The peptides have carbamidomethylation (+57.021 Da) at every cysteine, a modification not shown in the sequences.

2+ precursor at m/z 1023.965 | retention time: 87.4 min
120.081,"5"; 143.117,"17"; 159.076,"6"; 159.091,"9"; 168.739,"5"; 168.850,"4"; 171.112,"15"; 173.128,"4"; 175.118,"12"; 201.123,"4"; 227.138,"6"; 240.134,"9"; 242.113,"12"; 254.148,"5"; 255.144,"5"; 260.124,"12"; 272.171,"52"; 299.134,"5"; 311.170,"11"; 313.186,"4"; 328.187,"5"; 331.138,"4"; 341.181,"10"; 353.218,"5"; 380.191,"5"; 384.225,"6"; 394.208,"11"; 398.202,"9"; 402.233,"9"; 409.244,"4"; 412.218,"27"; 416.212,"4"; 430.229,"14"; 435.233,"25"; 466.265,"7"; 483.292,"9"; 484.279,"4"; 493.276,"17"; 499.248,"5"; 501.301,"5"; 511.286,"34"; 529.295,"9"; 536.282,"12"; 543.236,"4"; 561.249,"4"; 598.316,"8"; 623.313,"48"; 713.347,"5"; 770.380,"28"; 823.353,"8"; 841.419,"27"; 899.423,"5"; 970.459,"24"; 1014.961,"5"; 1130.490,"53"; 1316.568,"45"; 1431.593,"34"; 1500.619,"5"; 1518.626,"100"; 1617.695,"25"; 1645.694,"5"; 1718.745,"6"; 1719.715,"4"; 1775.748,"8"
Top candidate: GLTGTVSDWCEAFSTYPR
Reliability: confident
Mods: only the fixed ones
Calculated mass: 2045.9153 Da
Explained intensity: 82%
Cleavages seen: 15 of 17
Organism: Marchantia polymorpha
Annotation: imm F (120.081), a2 (143.117), int TG (159.076), imm W (159.091), b2 (171.112), int TV-CO (173.128), y1 (175.118), int TV (201.123), int TGT-H2O (242.113), b3-H2O (254.148), y2-NH3 (255.144), int TGT (260.124), y2 (272.171), b4-H2O (311.170), a5 (402.233), b5-H2O (412.218), b5 (430.229), y3 (435.233), a6 (501.301), b6-H2O (511.286), b6 (529.295), y4 (536.282), b7-H2O (598.316), y5 (623.313), b8-H2O (713.347), y6 (770.380), y7 (841.419), b9-H2O (899.423), y8 (970.459), prec-H2O²⁺ (1014.961), y9 (1130.490), y10 (1316.568), y11 (1431.593), y12-H2O (1500.619), y12 (1518.626), y13 (1617.695), y14 (1718.745), b16 (1775.748)

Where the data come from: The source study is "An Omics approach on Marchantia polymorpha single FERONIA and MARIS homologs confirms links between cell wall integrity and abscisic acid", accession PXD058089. Species of origin: Marchantia polymorpha. Digestion enzyme: trypsin. Data were collected with HCD fragmentation on Q Exactive Plus.